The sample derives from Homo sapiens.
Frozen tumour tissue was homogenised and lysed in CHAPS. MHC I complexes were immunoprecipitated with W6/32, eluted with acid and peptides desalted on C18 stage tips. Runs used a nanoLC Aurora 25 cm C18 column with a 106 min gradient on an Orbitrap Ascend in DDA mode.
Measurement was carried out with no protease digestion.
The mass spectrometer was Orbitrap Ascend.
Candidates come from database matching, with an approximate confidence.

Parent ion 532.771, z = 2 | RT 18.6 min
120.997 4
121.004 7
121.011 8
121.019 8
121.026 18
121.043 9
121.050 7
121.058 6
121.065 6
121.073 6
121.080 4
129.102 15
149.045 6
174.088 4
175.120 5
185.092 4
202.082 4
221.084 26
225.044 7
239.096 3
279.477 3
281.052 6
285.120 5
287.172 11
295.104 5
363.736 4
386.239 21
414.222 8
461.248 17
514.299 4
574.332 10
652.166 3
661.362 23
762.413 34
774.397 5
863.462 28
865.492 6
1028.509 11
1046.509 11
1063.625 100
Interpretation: NSTTSISQAR [99%]
Modified residues: none
Formula: C41H73N15O18
Monoisotopic mass: 1063.5258 Da
Matched intensity: 27%
Backbone bonds with an ion: 6 of 9
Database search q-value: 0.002
Identified fragments: a2 = 174.088, y1 = 175.120, b2 = 202.082, b3-H2O = 285.120, y4 = 461.248, y5 = 574.332, y6 = 661.362, y7 = 762.413, y8 = 863.462